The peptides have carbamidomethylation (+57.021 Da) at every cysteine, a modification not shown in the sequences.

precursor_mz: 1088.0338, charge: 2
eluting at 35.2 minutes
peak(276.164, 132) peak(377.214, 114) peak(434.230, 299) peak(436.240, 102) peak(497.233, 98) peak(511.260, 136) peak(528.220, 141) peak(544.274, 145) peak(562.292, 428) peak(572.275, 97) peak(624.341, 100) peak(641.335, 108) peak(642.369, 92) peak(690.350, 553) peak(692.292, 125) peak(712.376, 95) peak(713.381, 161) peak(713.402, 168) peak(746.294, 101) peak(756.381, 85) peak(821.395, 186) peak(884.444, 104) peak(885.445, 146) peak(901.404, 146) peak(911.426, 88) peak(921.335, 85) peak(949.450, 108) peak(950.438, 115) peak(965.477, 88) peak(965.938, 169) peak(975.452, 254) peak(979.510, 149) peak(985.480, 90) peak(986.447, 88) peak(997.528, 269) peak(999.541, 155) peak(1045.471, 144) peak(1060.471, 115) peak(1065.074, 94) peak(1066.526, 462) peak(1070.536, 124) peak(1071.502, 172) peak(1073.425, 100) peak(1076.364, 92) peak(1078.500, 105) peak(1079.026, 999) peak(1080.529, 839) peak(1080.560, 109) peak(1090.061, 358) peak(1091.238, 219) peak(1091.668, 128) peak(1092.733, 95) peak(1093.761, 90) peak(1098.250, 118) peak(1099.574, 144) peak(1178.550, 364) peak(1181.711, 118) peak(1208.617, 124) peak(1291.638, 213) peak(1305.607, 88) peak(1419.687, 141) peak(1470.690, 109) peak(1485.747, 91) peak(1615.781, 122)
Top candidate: LLQDK(+43.01)DQLTQQMQQGTTR
Estimated probability: 75%
Competing matches: (+43.01)-LLQDKDQLTQQMQQGTTR (15%)
The fragments leave the site open.
Precursor neutral mass: 2174.053 Da
Interpreted peaks (best match): 1079.026 -> parent-H2O++, 690.350 -> y6+, 562.292 -> y5+, 1178.550 -> y10+, 434.230 -> y4+, 997.528 -> b8+, 1291.638 -> y11+, 821.395 -> y7+, 965.938 -> y16-H2O++, 979.510 -> b8-H2O+, 544.274 -> y5-H2O+, 1419.687 -> y12+, 276.164 -> y2+, 1208.617 -> b10-H2O+, 1060.471 -> y9-NH3+, 377.214 -> y3+, 1080.560 -> b9-H2O+, 949.450 -> y8+, 884.444 -> b7+, 624.341 -> b5-NH3+, 1485.747 -> b12+, 756.381 -> b6+

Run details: Conditions of this sample: organism: Macaca fascicularis; material: sperm. The protein sample was treated with trypsin for digestion. Note that the instrument was timsTOF Pro.